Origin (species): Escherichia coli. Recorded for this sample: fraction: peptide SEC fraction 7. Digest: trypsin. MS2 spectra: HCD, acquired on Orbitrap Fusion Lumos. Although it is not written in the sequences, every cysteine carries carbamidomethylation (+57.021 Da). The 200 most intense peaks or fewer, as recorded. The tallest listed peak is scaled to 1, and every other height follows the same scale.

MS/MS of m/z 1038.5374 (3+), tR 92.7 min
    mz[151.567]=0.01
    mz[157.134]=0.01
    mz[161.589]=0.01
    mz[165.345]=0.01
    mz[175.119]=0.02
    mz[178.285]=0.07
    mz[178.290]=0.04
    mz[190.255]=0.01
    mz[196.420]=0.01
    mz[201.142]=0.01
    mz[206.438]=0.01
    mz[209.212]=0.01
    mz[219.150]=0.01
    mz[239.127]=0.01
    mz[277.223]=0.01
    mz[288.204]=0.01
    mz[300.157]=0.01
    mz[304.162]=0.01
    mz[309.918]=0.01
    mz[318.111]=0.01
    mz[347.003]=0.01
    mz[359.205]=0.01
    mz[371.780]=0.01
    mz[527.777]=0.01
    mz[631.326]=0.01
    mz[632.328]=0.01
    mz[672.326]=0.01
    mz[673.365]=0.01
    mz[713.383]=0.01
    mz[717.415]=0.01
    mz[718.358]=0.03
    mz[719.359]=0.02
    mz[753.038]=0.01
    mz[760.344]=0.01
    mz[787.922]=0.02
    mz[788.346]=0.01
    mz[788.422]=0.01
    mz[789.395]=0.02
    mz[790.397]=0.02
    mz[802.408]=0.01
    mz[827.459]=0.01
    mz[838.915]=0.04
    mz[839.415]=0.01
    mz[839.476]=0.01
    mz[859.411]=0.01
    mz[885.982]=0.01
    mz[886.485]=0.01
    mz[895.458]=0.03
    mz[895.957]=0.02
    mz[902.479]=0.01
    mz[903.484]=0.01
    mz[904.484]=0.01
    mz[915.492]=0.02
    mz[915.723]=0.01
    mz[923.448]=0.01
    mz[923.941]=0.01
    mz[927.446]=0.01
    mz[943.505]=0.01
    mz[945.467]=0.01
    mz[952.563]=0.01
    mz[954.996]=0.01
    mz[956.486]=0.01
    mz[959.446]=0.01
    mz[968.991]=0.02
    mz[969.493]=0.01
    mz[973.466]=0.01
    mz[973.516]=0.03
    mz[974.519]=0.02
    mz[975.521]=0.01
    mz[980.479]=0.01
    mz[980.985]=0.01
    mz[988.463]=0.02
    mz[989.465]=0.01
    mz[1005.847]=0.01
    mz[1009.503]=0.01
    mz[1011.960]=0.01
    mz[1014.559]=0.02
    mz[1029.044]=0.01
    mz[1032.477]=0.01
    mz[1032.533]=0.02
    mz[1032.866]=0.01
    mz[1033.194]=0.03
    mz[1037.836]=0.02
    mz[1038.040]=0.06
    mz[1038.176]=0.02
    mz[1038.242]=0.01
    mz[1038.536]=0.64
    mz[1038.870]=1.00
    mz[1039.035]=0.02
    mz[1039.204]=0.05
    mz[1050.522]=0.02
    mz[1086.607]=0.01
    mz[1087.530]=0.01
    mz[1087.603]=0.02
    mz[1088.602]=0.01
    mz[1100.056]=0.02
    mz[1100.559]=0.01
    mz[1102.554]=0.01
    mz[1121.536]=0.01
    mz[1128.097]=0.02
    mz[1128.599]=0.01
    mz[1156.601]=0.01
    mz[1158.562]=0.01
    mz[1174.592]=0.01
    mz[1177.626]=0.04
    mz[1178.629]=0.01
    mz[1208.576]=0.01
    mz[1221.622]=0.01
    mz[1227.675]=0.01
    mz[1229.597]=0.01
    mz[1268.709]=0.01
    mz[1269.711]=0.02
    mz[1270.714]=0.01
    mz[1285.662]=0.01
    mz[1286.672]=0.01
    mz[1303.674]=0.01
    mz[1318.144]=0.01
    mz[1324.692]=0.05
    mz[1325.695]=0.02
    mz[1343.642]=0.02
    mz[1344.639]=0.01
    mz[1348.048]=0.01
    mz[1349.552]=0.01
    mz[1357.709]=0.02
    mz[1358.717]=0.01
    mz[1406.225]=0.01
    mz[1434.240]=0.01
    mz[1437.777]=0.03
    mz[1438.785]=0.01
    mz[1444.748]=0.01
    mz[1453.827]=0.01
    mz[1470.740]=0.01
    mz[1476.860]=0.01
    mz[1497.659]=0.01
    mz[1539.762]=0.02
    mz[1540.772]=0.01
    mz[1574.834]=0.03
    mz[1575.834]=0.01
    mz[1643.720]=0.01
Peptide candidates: {"VFNFDHVEVAANPVHLFYVLEQQIER": 0.99}
Formula: C145H213N37O40
Error: +4.3 ppm
Backbone bonds with an ion: 19 of 25
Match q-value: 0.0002
Protein: Serine/threonine kinase YeaG (yeaG, P0ACY5)
Location: 431-456
Taxon: Escherichia coli
Precursor neutral mass: 3112.590 Da
Order taken from the database: V1-F2, N3-F4, D5-H6, P13-V14, Q22-I24
Identified fragments: 175.119 [y1], 219.150 [a2], 300.157 [internal EVA], 304.162 [y2], 672.326 [b12^2+], 673.365 [y5], 760.344 [b6], 787.922 [y12^2+], 788.422 [y12^2+ isotope], 802.408 [y6], 838.915 [b15^2+], 839.415 [b15^2+ isotope], 859.411 [b7], 885.982 [y14^2+], 886.485 [y14^2+ isotope], 895.458 [b16^2+], 895.957 [b16^2+ isotope], 915.492 [y7], 956.486 [y24^3+], 968.991 [b17^2+], 969.493 [b17^2+ isotope], 988.463 [b8], 989.465 [b8 isotope], 1014.559 [y8], 1032.533 [precursor-18^3+], 1032.866 [precursor-18^3+ isotope], 1033.194 [precursor-18^3+ 2nd isotope], 1038.536 [precursor^3+], 1038.870 [precursor^3+ isotope], 1039.204 [precursor^3+ 2nd isotope], 1050.522 [b18^2+], 1087.530 [b9], 1100.056 [b19^2+], 1100.559 [b19^2+ isotope], 1128.097 [y19^2+], 1128.599 [y19^2+ isotope], 1156.601 [b20^2+], 1158.562 [b10], 1177.626 [y9], 1178.629 [y9 isotope], 1229.597 [b11], 1303.674 [y22^2+], 1324.692 [y10], 1325.695 [y10 isotope], 1343.642 [b12], 1344.639 [b12 isotope], 1434.240 [y24^2+], 1437.777 [y11], 1438.785 [y11 isotope], 1539.762 [b14], 1540.772 [b14 isotope], 1574.834 [y12], 1575.834 [y12 isotope]